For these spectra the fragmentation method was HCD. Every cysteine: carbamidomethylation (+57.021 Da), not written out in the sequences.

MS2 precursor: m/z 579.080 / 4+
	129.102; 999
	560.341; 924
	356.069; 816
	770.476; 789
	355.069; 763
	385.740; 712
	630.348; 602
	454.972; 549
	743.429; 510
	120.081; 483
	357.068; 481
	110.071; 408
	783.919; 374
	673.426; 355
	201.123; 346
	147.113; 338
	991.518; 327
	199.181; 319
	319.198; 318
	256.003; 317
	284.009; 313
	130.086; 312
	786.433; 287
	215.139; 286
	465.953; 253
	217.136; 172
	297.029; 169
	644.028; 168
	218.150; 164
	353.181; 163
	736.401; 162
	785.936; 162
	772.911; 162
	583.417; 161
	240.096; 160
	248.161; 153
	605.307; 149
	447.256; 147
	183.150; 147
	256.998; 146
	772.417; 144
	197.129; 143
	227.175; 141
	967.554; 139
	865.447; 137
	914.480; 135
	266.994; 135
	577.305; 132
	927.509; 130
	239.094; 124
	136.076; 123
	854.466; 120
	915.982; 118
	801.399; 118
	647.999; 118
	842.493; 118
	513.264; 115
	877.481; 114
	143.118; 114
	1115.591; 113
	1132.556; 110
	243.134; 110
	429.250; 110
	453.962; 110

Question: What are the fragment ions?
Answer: 129.10 [y(1)-H2O+], 130.09 [y(1)-NH3+], 147.11 [y(1)+], 201.12 [y(2)-NH3+], 218.15 [y(2)+], 319.20 [y(3)+], 385.74 [y(7)++], 429.25 [y(4)-H2O+], 447.26 [y(4)+], 513.26 [b(5)-H2O+], 560.34 [y(5)+], 630.35 [b(6)+], 673.43 [y(6)+], 736.40 [y(13)++], 743.43 [b(7)+], 770.48 [y(7)+], 772.42 [b(14)++], 785.94 [y(14)++], 786.43 [y(14)++ M+1], 842.49 [b(8)+], 877.48 [b(16)++], 1115.59 [y(10)+]

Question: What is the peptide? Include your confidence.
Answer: KISDSVLVDIKDTEPLIQTAK
Posterior probability: 0.99
Other candidates: none found

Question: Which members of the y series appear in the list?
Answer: y1, y2, y3, y4, y5, y6, y7, y10, y13 and y14.

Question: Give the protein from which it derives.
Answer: T-complex protein 1 subunit epsilon (CCT5, P48643), residues 150 to 170.

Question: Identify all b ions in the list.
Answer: b6, b7, b8, b14 and b16.

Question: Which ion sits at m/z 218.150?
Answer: The identity of the m/z 218.150 peak is y(2)+: the last 2 residues (AK), charge 1+.